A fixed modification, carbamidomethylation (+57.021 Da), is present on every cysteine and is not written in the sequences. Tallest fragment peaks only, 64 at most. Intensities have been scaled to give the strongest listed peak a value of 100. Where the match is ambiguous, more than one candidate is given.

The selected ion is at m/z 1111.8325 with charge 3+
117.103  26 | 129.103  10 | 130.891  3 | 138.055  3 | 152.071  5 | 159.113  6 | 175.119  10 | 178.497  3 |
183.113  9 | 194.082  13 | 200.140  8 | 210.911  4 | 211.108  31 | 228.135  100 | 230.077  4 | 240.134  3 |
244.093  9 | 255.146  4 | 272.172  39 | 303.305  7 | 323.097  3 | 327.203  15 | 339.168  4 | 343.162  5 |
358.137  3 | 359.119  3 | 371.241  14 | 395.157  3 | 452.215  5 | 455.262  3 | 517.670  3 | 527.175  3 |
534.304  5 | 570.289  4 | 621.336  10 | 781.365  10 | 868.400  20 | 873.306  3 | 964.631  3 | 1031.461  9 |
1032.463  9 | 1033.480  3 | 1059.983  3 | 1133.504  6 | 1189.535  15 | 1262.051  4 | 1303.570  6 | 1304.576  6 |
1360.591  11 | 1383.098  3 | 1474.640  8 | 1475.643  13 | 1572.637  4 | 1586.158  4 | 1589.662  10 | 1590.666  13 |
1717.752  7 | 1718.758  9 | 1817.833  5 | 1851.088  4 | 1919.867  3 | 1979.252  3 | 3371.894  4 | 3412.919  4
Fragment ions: 228.135 b2 | 272.172 y2 | 211.108 b2-17 | 868.400 y7 | 1189.535 y10 | 327.203 b3 | 371.241 y3 | 1475.643 y13 iso1 | 1590.666 y14 iso1 | 1360.591 y12 | 621.336 y5 | 1589.662 y14 | 781.365 y6 | 175.119 y1 | 1718.758 y15 iso1 | 1032.463 y8 iso1 | 244.093 int(QD) | 1031.461 y8 | 1474.640 y13 | 200.140 a2 | 1717.752 y15 | 1304.576 y11 iso1 | 1303.570 y11 | 343.162 int(VQD) | 534.304 y4 | 230.077 int(DN) | 570.289 b5 | 1572.637 y14-17 | 255.146 y2-17 | 455.262 b4 | 358.137 int(QDN) | 359.119 int(DNE)
Peptide matches:
#1 VQVQDNEGCSVEATVKDNGNGTYSCSYVPR (near certain)
Modified residues: only the fixed ones
Formula: C136H213N41O53S2
Monoisotopic mass: 3332.4674 Da
Error: +2.5 ppm
Share of listed intensity explained: 71%
Backbone bonds with an ion: 18 of 29
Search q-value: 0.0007
Source protein: Filamin-A (Flna, Q8BTM8)
Protein positions: 709-738
Measured neutral mass: 3332.476 Da

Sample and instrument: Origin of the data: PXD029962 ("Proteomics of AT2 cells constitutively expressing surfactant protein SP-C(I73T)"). The sample analysed here came from Mus musculus. Sample details: strain: C57BL/6J; material: isolated lung alveolar type 2 cells; genotype: wild type (WT/CreERT). The proteins were cleaved with trypsin. Instrument = Q Exactive HF; fragmentation = HCD.